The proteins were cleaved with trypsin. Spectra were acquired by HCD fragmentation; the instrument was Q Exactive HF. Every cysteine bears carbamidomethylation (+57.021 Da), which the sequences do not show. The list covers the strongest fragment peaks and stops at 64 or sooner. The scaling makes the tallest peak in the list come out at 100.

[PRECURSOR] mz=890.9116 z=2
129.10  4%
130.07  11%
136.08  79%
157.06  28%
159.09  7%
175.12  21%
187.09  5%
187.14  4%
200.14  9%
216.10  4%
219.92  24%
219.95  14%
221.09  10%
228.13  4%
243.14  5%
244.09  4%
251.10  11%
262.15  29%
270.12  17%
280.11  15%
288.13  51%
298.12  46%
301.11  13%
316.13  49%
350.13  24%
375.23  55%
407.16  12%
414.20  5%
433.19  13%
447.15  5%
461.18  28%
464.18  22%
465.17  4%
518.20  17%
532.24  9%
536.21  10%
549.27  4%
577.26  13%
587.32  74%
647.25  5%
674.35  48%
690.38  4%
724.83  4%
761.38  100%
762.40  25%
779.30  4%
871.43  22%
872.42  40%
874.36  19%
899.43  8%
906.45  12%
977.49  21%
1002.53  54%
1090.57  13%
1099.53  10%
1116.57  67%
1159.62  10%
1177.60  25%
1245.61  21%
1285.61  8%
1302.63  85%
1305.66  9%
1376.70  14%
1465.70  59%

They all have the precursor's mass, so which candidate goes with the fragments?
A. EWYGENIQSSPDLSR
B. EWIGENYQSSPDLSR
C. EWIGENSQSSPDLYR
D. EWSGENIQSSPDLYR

It is A, EWYGENIQSSPDLSR. Matching the b and y ions to the spectrum gives 14 for A, 8 for B, 3 for C and 3 for D.

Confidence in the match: firm, 99%
What each peak is: y7 at 761.38, y12 at 1302.63, immonium Y at 136.08, y5 at 587.32, y10 at 1116.57, y13 at 1465.70, y3 at 375.23, y9 at 1002.53, a2 at 288.13, b2 at 316.13, y6 at 674.35, b2-H2O at 298.12, y8-NH3 at 872.42, y2 at 262.15, b3-H2O at 461.18, internal YGE at 350.13, internal YGEN at 464.18, y8-H2O at 871.43, y1 at 175.12, y11 at 1245.61, b4-H2O at 518.20, internal GEN at 301.11, y10-NH3 at 1099.53, b4 at 536.21, internal YG at 221.09, internal NI-CO at 200.14, y12-NH3 at 1285.61, immonium W at 159.09, b5-H2O at 647.25, internal NI at 228.13, internal QS at 216.10, internal EN at 244.09, y13-NH3++ at 724.83, b6 at 779.30